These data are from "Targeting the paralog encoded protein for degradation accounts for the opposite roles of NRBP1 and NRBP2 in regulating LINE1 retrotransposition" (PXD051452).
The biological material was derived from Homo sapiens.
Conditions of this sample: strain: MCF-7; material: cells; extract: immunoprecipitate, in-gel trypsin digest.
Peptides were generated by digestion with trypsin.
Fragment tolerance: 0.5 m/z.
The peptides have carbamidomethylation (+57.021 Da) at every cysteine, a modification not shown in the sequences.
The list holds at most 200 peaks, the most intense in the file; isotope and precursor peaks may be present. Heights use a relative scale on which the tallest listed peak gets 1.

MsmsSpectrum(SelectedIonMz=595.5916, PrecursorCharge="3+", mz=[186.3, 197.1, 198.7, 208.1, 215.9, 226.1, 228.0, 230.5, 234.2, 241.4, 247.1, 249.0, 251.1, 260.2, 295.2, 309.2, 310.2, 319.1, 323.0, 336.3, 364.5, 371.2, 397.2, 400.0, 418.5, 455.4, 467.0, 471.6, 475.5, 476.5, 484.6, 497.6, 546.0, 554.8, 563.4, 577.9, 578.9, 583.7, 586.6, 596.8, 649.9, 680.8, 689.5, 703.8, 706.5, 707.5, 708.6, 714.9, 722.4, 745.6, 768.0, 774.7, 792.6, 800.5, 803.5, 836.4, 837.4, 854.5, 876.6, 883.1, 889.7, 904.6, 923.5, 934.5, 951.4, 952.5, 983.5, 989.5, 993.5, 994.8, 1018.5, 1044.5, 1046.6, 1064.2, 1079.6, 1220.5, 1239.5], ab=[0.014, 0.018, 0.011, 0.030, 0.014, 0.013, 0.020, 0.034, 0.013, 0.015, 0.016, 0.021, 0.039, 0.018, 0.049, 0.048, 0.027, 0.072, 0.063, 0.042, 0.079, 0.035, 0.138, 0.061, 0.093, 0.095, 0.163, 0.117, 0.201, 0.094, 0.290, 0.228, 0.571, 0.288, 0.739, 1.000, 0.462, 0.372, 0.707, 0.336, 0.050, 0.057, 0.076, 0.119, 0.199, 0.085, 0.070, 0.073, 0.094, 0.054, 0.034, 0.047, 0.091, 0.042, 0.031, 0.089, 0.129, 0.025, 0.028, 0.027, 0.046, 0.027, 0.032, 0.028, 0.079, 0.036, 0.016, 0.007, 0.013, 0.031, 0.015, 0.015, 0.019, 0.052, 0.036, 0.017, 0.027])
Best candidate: GKADDM[Oxidation]SDDQGTSVQSK
P(correct): 0.90
Other contenders: none
PTMs: oxidation on M6
Molecular formula: C68H113N21O33S
Backbone bonds with an ion: 5 of 16
Protein match: Chromatin assembly factor 1 subunit A (CHAF1A, Q13111)
Organism: Homo sapiens
Neutral mass: 1783.753 Da
Identified fragments: 475.5 -> y9^2 | 706.5 -> y7 | 836.4 -> b8 | 951.4 -> b9 | 689.5 -> y7-17 | 649.9 -> y12^2 | 800.5 -> y15^2 | 952.5 -> b9 13C | 1079.6 -> b10